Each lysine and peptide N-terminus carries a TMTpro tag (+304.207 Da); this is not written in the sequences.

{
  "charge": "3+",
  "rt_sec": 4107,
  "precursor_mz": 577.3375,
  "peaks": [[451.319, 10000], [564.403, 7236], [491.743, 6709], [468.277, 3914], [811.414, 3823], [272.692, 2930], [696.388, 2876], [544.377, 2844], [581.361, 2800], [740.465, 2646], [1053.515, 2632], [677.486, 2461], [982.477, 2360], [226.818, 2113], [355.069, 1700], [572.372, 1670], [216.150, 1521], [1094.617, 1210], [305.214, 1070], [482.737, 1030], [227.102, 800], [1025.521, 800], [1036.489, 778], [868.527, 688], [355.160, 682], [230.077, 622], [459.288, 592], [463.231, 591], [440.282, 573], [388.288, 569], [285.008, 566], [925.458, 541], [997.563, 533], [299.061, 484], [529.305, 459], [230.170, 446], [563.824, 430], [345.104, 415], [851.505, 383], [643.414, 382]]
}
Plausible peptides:
1. YIDDNGALLK (very strong, 99%)
PTMs: only the fixed ones
Elemental formula: C66[13C]14H130N14[15N]4O23
Share of listed intensity explained: 57%
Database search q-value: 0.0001
Ions assigned:
451.32 y1+
564.40 y2+
468.28 b1+
811.41 b4+
696.39 b3+
581.36 b2+
1053.52 b7+
677.49 y3+
982.48 b6+
305.21 intact tag
1025.52 a7+
1036.49 b7-NH3+
230.08 int(DN)
440.28 a1+
925.46 b5+
345.10 int(DDN)

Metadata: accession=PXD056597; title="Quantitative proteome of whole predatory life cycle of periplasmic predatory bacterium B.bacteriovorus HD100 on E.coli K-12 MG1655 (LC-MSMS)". Species of origin: Bdellovibrio bacteriovorus HD100. Recorded for this sample: strain: HD100 and K-12 MG1655; material: cell pellet; genotype: wild type; medium: Ca/HEPES buffer. For digestion, trypsin was used. The experiment used Orbitrap Fusion Lumos as its mass spectrometer.